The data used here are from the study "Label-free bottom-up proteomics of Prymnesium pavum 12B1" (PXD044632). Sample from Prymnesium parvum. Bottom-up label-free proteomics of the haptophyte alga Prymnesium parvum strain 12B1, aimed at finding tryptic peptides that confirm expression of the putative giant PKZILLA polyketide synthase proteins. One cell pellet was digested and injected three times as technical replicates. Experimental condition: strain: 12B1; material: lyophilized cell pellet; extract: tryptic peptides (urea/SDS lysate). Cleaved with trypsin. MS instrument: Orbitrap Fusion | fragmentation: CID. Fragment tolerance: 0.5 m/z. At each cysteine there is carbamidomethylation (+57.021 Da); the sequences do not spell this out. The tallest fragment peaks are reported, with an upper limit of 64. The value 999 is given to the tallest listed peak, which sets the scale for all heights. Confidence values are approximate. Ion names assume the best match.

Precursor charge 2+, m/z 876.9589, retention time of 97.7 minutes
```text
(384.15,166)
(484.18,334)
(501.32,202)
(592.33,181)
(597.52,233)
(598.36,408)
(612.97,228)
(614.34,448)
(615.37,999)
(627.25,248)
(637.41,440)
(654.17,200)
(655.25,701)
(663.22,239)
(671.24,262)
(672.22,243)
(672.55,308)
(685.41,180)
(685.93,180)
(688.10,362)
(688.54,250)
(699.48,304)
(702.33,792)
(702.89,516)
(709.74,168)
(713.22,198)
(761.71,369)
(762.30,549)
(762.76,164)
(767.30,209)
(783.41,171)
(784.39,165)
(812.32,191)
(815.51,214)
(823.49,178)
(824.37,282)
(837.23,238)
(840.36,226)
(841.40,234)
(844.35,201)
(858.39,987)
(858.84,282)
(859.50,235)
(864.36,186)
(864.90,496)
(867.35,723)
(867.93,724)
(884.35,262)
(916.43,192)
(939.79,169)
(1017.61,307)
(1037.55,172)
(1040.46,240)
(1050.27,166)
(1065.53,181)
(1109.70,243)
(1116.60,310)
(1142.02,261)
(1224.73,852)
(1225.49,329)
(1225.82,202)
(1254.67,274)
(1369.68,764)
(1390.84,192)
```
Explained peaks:
m/z 384.15: b4+
m/z 637.41: b7+
m/z 671.24: y6-NH3+
m/z 685.41: y13++
m/z 688.10: y6+
m/z 783.41: y7-H2O+
m/z 867.93: precursor-H2O++
m/z 916.43: y8+
m/z 1017.61: y9+
m/z 1065.53: b11+
m/z 1116.60: y10+
m/z 1254.67: y12-H2O+
m/z 1369.68: y13+
m/z 1390.84: b14+
Best match: GVNLPGVVTDLPPMSEK (90%)
Modified residues: none | Chemical formula: C77H129N19O25S | Order not fixed by the main ion series: G1-L4, P5-V7, D10-L11, P12-M14, S15-K17